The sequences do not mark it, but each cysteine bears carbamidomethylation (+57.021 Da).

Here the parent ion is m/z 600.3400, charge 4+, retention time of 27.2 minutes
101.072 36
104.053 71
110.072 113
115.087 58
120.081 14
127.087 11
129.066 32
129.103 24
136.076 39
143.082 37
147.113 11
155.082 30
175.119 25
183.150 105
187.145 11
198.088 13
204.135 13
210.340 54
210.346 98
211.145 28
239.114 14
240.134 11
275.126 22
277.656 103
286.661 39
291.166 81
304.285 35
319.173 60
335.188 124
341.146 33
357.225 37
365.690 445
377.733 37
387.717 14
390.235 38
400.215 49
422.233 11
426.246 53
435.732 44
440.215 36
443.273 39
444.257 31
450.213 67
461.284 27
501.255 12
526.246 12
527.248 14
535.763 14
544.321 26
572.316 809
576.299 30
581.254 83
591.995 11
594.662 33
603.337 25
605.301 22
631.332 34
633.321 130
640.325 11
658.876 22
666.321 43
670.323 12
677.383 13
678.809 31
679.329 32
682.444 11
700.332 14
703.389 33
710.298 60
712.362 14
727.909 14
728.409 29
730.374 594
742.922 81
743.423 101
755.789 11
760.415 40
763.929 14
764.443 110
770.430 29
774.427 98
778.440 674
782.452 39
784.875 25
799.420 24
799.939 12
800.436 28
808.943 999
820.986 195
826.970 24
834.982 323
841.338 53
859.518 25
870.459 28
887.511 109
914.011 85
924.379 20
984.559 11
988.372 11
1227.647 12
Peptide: RSLSQPLPPRPSPAALPGGEVSGK, 99%
Matched intensity: 73%
Neutral mass: 2397.331 Da
Order taken from the database: R1-L3, P9-S12, P13-A14, G19-E20
What each peak is:
| m/z | ion |
|---|---|
| 101.07 | imm Q |
| 115.09 | int(AA-CO) |
| 127.09 | int(PG-CO) |
| 129.10 | y1-H2O |
| 143.08 | int(AA) |
| 147.11 | y1 |
| 155.08 | int(PG) |
| 183.15 | int(PL-CO) |
| 204.14 | y2 |
| 211.15 | int(PL) |
| 240.13 | int(PAA) |
| 277.66 | b5-H2O++ |
| 286.66 | b5++ |
| 291.17 | y3 |
| 335.19 | b6++ |
| 341.15 | int(PGGE) |
| 357.23 | b3 |
| 365.69 | y8++ |
| 390.24 | y4 |
| 422.23 | y9++ |
| 426.25 | b4-H2O |
| 440.22 | int(PGGEV) |
| 444.26 | b4 |
| 527.25 | int(PGGEVS) |
| 544.32 | a5 |
| 572.32 | b5 |
| 576.30 | y6 |
| 633.32 | y7 |
| 658.88 | b12++ |
| 703.39 | b21+++ |
| 712.36 | y8-H2O |
| 730.37 | y8 |
| 742.92 | b14++ |
| 743.42 | b14++ M+1 |
| 760.42 | y16++ |
| 764.44 | b7-H2O |
| 778.44 | b15++ |
| 782.45 | b7 |
| 799.94 | y17-H2O++ |
| 800.44 | y17-NH3++ |
| 808.94 | y17++ |
| 834.98 | b16++ |
| 914.01 | y19++ |

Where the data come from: Sample source (organism): Homo sapiens. Conditions of this sample: strain: U2OS; material: cells; method: Q Exactive HF; fraction: F6. The sample was digested using trypsin. The data were collected using HCD fragmentation.